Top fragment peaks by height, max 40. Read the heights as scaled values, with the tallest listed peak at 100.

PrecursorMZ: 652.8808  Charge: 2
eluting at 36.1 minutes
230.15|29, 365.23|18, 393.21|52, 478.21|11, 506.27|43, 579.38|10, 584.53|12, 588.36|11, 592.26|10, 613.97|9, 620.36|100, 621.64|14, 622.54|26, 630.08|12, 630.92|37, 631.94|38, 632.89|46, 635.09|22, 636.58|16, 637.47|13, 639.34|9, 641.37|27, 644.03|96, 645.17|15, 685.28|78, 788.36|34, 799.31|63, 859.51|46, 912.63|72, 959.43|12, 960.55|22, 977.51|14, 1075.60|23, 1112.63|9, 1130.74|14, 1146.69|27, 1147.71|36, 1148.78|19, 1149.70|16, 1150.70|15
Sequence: [TMT6plex]-YINPAATK[Acetyl]R
Posterior probability: 99%
Modifications: a TMT 6/10/11-plex tag on the N-terminus and acetylation on K8 | Formula: C56[13C]4H98N15[15N]O16 | Calculated mass: 1303.7451 Da | Explained intensity: 58% | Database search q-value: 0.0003 | Precursor neutral mass: 1303.747 Da | Residues the ladder does not order: none
Peak labels: [(365.23, "a1"), (393.21, "b1"), (478.21, "a2"), (506.27, "b2"), (588.36, "y5"), (592.26, "a3"), (620.36, "b3"), (644.03, "precursor-H2O(2+)"), (685.28, "y6"), (788.36, "b5"), (799.31, "y7"), (859.51, "b6"), (912.63, "y8"), (960.55, "b7"), (1112.63, "b8-H2O"), (1130.74, "b8")]

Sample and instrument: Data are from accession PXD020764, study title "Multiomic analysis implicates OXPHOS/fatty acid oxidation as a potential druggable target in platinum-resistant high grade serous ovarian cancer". Sampled organism(s): Homo sapiens. Paired high grade serous ovarian cancer cell lines taken from three patients before and after acquiring platinum resistance were treated with carboplatin (8 and 24 hours) or vehicle, in biological triplicate, and profiled by multiomics to find pathways linked to resistance. These runs are the acetylome of the cell lines, multiplexed as six TMT-10plex groups, each with a pooled bridge channel. Experimental condition: material: cells; health: high grade serous ovarian cancer; extract: acetyl-lysine peptide enrichment (acetylome); multiplexed conditions: cell line pairs (platinum-sensitive and resistant), carboplatin 8 h, 24 h or vehicle, plus bridge channel. The digest was prepared with trypsin. Instrument: Orbitrap Fusion; fragmentation: CID. Fragments were measured at unit resolution, so match them within 0.5 m/z.